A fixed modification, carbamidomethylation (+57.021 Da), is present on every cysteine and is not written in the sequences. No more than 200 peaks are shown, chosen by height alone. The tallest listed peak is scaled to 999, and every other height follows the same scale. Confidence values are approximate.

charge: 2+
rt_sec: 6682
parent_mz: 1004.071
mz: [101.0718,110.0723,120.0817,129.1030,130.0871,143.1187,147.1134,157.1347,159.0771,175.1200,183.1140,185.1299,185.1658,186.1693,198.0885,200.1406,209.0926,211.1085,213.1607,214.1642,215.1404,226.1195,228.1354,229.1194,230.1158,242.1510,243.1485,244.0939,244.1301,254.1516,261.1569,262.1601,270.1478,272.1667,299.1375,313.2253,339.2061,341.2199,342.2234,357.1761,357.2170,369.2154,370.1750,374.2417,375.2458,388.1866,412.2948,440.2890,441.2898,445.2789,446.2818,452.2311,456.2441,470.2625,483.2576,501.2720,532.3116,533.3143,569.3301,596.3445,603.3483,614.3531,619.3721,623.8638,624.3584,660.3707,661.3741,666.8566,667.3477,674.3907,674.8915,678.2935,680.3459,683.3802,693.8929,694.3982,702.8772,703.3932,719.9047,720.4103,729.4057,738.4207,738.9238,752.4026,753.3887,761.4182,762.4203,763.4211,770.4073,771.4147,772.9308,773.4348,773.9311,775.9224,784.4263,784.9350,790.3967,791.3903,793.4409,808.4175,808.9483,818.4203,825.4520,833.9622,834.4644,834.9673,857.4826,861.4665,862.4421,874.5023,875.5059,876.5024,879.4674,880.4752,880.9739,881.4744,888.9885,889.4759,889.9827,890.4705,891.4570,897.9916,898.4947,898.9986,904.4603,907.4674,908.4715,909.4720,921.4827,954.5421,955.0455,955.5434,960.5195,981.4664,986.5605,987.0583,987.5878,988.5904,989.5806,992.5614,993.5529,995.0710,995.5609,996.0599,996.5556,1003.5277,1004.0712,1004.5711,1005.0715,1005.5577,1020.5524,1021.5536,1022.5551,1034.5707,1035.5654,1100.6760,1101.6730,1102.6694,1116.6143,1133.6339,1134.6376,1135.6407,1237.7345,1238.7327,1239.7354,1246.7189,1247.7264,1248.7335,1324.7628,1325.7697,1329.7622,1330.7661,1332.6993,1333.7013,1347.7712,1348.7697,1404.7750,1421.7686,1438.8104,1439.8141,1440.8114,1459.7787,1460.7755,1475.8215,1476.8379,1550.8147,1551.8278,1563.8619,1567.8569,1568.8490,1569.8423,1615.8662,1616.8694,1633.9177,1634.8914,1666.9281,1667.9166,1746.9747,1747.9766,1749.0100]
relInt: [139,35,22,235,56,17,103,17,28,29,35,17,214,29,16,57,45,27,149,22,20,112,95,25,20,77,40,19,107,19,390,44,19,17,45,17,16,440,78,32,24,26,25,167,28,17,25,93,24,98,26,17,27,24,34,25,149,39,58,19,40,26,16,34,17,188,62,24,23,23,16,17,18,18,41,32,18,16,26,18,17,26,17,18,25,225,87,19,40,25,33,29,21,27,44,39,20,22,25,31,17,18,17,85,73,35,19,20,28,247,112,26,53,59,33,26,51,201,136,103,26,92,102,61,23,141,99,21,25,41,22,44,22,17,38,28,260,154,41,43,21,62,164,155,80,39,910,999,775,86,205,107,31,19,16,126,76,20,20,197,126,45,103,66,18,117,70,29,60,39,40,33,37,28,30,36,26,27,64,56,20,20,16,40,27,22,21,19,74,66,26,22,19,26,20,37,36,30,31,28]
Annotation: 147.11 -> y1 +K | 261.16 -> y2 +N | 374.24 -> y3 +L | 445.28 -> y4 +A | 532.31 -> y5 +S | 603.35 -> y6 +A | 660.37 -> y7 +G | 761.42 -> y8 +T | 874.50 -> y9 +L | 987.59 -> y10 +I | 1100.68 -> y11 +I | 1237.73 -> y12 +H | 619.37 -> y12++ | 1324.76 -> y13 +S | 1438.81 -> y14 +N | 719.90 -> y14++ | 1567.86 -> y15 +E | 784.43 -> y15++ | 1666.93 -> y16 +V | 833.96 -> y16++ | 897.99 -> y17++ +Q | 954.54 -> y18++ +I | 213.16 -> b2 +VI | 341.22 -> b3 +Q | 440.29 -> b4 +V | 569.33 -> b5 +E | 683.38 -> b6 +N | 770.41 -> b7 +S | 907.47 -> b8 +H | 1020.55 -> b9 +I | 1133.63 -> b10 +I | 1246.72 -> b11 +L | 623.86 -> b11++ | 1347.77 -> b12 +T | 674.39 -> b12++ | 1475.82 -> b14 +GA | 738.42 -> b14++ | 1746.97 -> b17 +SAL | 129.10 -> y1-H2O | 130.09 -> y1-NH3 | 243.15 -> y2-H2O | 244.13 -> y2-NH3 | 357.22 -> y3-NH3 | 857.48 -> y9-NH3 | 1421.77 -> y14-NH3 | 1550.81 -> y15-NH3 | 775.92 -> y15-NH3++ | 825.45 -> y16-NH3++ | 888.99 -> y17-H2O++ | 889.48 -> y17-NH3++ | 752.40 -> b7-H2O | 753.39 -> b7-NH3 | 1116.61 -> b10-NH3 | 1329.76 -> b12-H2O | 693.89 -> b13-H2O++ | 729.41 -> b14-H2O++ | 772.93 -> b15-H2O++ | 808.95 -> b16-NH3++ | 185.17 -> a2 | 313.23 -> a3 | 412.29 -> a4 | 879.47 -> a8 | 992.56 -> a9 | 995.07 -> prec-H2O++ | 995.56 -> prec-NH3++ | 1004.07 -> prec++ | 157.13 -> int. AL-CO | 159.08 -> int. TG | 185.13 -> int. AL | 200.14 -> int. QV-CO | 211.11 -> int. VE-H2O | 215.14 -> int. LT | 228.14 -> int. QV | 229.12 -> int. VE | 230.12 -> int. TGA | 242.15 -> int. IQ | 244.09 -> int. EN | 357.18 -> int. QVE | 470.26 -> int. IQVE | 101.07 -> imm Q | 110.07 -> imm H | 186.17 -> a2 M+1 | 214.16 -> b2 M+1 | 262.16 -> y2 M+1 | 342.22 -> b3 M+1 | 375.25 -> y3 M+1 | 441.29 -> b4 M+1 | 446.28 -> y4 M+1 | 533.31 -> y5 M+1 | 661.37 -> y7 M+1 | 674.89 -> b12++ M+1 | 694.40 -> b13-H2O++ M+1 | 720.41 -> y14++ M+1 | 738.92 -> b14++ M+1 | 762.42 -> y8 M+1 | 763.42 -> y8 M+2 | 771.41 -> b7 M+1 | 773.43 -> b15-H2O++ M+1 | 773.93 -> b15-H2O++ M+2 | 784.94 -> y15++ M+1 | 834.46 -> y16++ M+1 | 834.97 -> y16++ M+2 | 875.51 -> y9 M+1 | 876.50 -> y9 M+2 | 880.48 -> a8 M+1 | 881.47 -> a8 M+2 | 889.98 -> y17-NH3++ M+1 | 898.49 -> y17++ M+1 | 899.00 -> y17++ M+2 | 908.47 -> b8 M+1 | 909.47 -> b8 M+2 | 955.05 -> y18++ M+1 | 955.54 -> y18++ M+2 | 988.59 -> y10 M+1 | 996.06 -> prec-NH3++ M+1 | 996.56 -> prec-NH3++ M+2 | 1004.57 -> prec++ M+1 | 1005.07 -> prec++ M+2 | 1021.55 -> b9 M+1 | 1022.56 -> b9 M+2 | 1101.67 -> y11 M+1 | 1102.67 -> y11 M+2 | 1134.64 -> b10 M+1 | 1135.64 -> b10 M+2 | 1238.73 -> y12 M+1 | 1239.74 -> y12 M+2 | 1247.73 -> b11 M+1 | 1248.73 -> b11 M+2 | 1325.77 -> y13 M+1 | 1330.77 -> b12-H2O M+1 | 1348.77 -> b12 M+1 | 1439.81 -> y14 M+1 | 1440.81 -> y14 M+2 | 1551.83 -> y15-NH3 M+1 | 1568.85 -> y15 M+1 | 1569.84 -> y15 M+2 | 1747.98 -> b17 M+1
Possible identities: {"VIQVENSHIILTGASALNK": "confident, 99%"}
PTMs: none
Theoretical neutral mass: 2006.1160 Da
Bonds covered: 18 of 18
Source protein: Acetyl-CoA carboxylase 2 (ACACB, O00763)
Location: 1949-1967
Species: Homo sapiens
Neutral mass: 2006.127 Da

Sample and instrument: Taxon: Homo sapiens. Sample conditions: method: Q Exactive, LC-MS/MS. The enzyme used for digestion was trypsin. Fragmentation technique: HCD.